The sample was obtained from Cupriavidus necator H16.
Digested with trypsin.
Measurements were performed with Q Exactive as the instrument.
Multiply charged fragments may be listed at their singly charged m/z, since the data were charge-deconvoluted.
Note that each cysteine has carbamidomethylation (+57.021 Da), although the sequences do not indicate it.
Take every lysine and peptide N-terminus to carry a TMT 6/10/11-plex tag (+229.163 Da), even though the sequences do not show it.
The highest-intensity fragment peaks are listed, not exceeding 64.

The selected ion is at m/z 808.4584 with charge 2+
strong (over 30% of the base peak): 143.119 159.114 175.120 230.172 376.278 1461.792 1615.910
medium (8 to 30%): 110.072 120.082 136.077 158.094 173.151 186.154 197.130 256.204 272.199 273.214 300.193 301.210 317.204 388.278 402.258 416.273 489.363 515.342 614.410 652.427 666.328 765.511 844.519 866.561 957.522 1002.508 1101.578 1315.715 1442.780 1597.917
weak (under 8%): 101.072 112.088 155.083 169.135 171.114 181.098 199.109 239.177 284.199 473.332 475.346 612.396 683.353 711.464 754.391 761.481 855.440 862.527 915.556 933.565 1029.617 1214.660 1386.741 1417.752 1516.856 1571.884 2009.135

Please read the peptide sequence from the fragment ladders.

Precursor m/z 808.4584, charge 2+, neutral mass 1614.902 Da.

Here is the y series, read from the C-terminus and starting from water plus a proton (19.018):
y1 175.120: +156.102 = R
y? 683.353: +508.233 = an open gap
y? 754.391: +71.038 = A
y? 855.440: +101.049 = T
y? 1002.508: +147.068 = F
y? 1101.578: +99.070 = V
y? 1214.660: +113.082 = L/I
y? 1315.715: +101.055 = T
Subtract the last y ion from the whole peptide (MH+): 300.19 = A with the terminal +229.16

Start at 1.007 (a proton) and follow the b series from the N-terminus:
b1 301.210: +300.203 = A with the terminal +229.16
b2 402.258: +101.048 = T
b3 515.342: +113.084 = L/I
b4 614.410: +99.068 = V
b5 761.481: +147.071 = F
b6 862.527: +101.046 = T
b7 933.565: +71.038 = A

These singly charged ions give only part of the sequence: ATLVFTA<gap 508.233>R. Leu and Ile weigh the same, so both are written L.

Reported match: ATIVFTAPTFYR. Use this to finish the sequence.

PTFY weighs 508.232, for the gap of 508.233.
Whole peptide: calculated 1614.897 Da, measured 1614.902.

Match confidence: very strong
Ions assigned: R-NH3 immonium (112.088) | F immonium (120.082) | Y immonium (136.077) | y1-NH3 (158.094) | y1 (175.120) | whole tag (230.172) | a1 (273.214) | b1 (301.210) | b2 (402.258) | b3 (515.342) | b4 (614.410) | y5-NH3 (666.328) | y5 (683.353) | y6 (754.391) | b5 (761.481) | b6-H2O (844.519) | y7 (855.440) | b6 (862.527) | b7-H2O (915.556) | b7 (933.565) | y8 (1002.508) | y9 (1101.578) | y10 (1214.660) | y11 (1315.715) | prec (1615.910)